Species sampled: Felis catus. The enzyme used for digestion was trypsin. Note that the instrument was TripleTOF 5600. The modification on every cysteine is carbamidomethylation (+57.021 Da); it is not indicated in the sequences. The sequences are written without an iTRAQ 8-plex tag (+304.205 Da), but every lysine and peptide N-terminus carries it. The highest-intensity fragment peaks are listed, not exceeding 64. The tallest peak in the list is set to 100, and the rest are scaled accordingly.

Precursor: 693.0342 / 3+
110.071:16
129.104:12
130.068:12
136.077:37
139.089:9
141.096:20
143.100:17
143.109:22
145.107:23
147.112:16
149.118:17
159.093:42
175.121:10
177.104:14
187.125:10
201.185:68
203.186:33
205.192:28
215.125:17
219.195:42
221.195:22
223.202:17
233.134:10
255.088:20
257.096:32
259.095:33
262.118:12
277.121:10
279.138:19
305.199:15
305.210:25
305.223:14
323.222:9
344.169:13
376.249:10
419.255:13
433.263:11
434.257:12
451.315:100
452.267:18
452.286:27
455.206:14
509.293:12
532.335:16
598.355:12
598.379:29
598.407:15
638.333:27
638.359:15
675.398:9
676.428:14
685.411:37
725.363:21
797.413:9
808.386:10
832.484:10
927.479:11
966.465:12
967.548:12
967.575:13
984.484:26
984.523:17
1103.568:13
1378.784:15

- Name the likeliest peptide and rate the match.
  1. FGESTTGFNFSFK | 0.90

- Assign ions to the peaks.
  451.32 is y1 | 685.41 is y3 | 598.38 is y2 | 638.33 is b3 | 452.29 is b1 | 984.48 is b7 | 305.21 is whole tag | 725.36 is b4 | 509.29 is b2 | 966.47 is b7-H2O | 927.48 is b6 | 832.48 is y4